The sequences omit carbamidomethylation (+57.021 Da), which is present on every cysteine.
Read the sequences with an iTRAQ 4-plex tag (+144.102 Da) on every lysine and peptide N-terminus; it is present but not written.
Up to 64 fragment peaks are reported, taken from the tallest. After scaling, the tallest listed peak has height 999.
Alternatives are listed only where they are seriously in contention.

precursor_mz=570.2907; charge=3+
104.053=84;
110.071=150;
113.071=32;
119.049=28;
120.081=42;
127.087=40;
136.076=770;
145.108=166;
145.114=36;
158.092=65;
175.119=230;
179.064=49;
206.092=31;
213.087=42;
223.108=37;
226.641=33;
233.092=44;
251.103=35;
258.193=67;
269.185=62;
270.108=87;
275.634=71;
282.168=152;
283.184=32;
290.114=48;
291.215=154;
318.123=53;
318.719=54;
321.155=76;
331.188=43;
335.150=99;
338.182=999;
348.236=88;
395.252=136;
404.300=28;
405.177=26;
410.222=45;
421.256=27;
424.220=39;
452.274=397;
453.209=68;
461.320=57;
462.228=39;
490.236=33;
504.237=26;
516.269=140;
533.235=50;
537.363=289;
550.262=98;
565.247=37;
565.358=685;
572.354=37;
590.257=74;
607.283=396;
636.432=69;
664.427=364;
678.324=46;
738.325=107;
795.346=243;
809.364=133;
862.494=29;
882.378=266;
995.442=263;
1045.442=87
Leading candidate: HIGLVYSGMGPDYR, very strong, 99%
Mods: only the fixed ones
Mass error: -1.3 ppm
Taxon: Mus musculus
Observed mass: 1707.850 Da
Ion assignments: 338.18 = y2; 136.08 = Y immonium; 565.36 = b4; 452.27 = b3; 607.28 = y5; 664.43 = b5; 537.36 = a4; 882.38 = y8; 795.35 = y7; 175.12 = y1; 145.11 = intact tag; 282.17 = b1; 110.07 = H immonium; 395.25 = b2; 738.33 = y6; 550.26 = y4; 1045.44 = y9; 270.11 = int. GPD; 104.05 = M immonium; 321.16 = y2-NH3; 590.26 = y5-NH3; 275.63 = y4++; 636.43 = a5; 453.21 = y3; 158.09 = y1-NH3; 533.24 = y4-NH3; 233.09 = int. YS-H2O; 213.09 = int. PD; 223.11 = int. YS-CO; 251.10 = int. YS; 226.64 = b3++; 283.18 = b4++

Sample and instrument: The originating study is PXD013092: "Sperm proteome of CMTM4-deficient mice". Organism of origin: Mus musculus. Conditions of this sample: material: sperm; itraq mix: Cmtm4 knockout and wild type. Cleavage enzyme: trypsin. Spectra were acquired on Q Exactive.